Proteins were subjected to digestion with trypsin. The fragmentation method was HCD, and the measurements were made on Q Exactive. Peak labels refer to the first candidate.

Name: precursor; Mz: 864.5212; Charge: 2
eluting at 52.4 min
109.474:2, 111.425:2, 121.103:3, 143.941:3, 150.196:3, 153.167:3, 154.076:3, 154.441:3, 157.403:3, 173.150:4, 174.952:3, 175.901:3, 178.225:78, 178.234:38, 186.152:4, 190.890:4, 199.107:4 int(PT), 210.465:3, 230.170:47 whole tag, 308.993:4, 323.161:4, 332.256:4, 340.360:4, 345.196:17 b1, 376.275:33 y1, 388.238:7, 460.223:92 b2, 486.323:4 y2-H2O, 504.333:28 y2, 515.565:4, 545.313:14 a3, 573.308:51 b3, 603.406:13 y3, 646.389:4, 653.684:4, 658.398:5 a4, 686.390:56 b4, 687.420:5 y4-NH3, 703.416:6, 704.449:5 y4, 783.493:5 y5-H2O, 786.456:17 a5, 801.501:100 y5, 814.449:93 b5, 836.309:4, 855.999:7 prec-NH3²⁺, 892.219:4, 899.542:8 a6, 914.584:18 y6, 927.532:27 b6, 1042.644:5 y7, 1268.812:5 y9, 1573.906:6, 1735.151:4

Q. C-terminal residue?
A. The residue is lysine (K).

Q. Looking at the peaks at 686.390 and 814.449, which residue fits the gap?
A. Difference 128.059, in line with glutamine (Q) (residue mass 128.059).

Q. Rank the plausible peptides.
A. (+229.16)-DDIIQIPTVQK(+229.16) [99%]

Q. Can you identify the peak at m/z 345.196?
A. m/z 345.196: b1, the first residue (D), charge 1+.